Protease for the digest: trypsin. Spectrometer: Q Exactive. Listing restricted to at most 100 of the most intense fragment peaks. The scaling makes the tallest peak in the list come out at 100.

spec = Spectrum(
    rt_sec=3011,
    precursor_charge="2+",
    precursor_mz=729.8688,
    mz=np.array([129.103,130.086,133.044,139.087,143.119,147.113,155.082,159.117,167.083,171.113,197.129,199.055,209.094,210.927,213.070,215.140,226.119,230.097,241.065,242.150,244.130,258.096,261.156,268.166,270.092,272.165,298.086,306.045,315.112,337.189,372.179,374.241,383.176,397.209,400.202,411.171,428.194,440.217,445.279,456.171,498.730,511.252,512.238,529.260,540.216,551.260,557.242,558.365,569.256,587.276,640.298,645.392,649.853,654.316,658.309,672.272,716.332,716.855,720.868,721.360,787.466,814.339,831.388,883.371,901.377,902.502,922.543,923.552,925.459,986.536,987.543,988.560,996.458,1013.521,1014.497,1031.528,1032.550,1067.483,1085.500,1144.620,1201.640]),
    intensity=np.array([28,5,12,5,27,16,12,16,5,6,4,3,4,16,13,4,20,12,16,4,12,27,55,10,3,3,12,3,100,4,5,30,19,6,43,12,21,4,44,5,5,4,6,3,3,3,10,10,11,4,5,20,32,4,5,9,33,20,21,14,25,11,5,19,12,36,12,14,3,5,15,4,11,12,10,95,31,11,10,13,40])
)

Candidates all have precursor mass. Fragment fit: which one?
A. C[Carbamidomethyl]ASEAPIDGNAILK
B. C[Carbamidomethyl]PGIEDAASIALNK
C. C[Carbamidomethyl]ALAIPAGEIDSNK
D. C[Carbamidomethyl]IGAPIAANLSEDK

Choice B, C[Carbamidomethyl]PGIEDAASIALNK. Matching the b and y ions to the spectrum gives 4 for A, 19 for B, 3 for C and 2 for D.

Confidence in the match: near certain
Ion assignments:
129.103	y1-H2O
130.086	y1-NH3
133.044	a1
143.119	GI-CO internal
147.113	y1
155.082	PG internal
171.113	GI internal
230.097	a2
244.130	y2-NH3
261.156	y2
268.166	PGI internal
315.112	b3
374.241	y3
397.209	PGIE internal
400.202	a4
428.194	b4
445.279	y4
512.238	PGIED internal
557.242	b5
558.365	y5
645.392	y6
649.853	y13++
672.272	b6
720.868	p-H2O++
721.360	p-NH3++
787.466	y8
814.339	b8
883.371	b9-H2O
901.377	b9
902.502	y9
996.458	b10-H2O
1013.521	y10-H2O
1014.497	y10-NH3
1031.528	y10
1067.483	b11-H2O
1085.500	b11
1144.620	y11
1201.640	y12